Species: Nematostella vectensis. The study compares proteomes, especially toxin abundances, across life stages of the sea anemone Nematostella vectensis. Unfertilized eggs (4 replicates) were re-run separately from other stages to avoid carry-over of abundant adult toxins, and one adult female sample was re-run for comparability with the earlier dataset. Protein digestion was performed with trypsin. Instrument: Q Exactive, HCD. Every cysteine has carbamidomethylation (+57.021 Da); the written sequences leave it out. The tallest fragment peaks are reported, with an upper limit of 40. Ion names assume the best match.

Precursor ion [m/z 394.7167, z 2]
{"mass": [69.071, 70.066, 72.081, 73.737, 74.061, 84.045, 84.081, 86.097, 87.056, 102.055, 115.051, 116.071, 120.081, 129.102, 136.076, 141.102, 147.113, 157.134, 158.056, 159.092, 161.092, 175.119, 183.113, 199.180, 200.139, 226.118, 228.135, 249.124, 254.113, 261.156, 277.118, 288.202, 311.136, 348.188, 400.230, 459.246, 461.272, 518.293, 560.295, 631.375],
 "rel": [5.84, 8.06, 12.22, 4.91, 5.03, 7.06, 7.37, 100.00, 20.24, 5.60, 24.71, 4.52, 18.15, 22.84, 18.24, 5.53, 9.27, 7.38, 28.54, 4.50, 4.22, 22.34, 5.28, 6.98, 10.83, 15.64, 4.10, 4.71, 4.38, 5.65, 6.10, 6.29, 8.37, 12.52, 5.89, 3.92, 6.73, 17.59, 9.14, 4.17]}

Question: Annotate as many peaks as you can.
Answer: y1 at 147.113 | y2 at 261.156 | y3 at 348.188 | y4 at 461.272 | y5 at 518.293 | y6 at 631.375 | b1 at 158.056 | y1-H2O at 129.102 | b2-NH3 at 254.113 | b3-NH3 at 311.136 | immonium K-NH3 at 84.081 | immonium L/I at 86.097 | immonium N at 87.056

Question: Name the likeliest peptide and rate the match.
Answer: (carb)-NLGLSNK (85%)

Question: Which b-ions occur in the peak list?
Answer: b1.

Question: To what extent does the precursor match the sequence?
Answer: A theoretical m/z of 394.7167 puts the error at 0.0 ppm.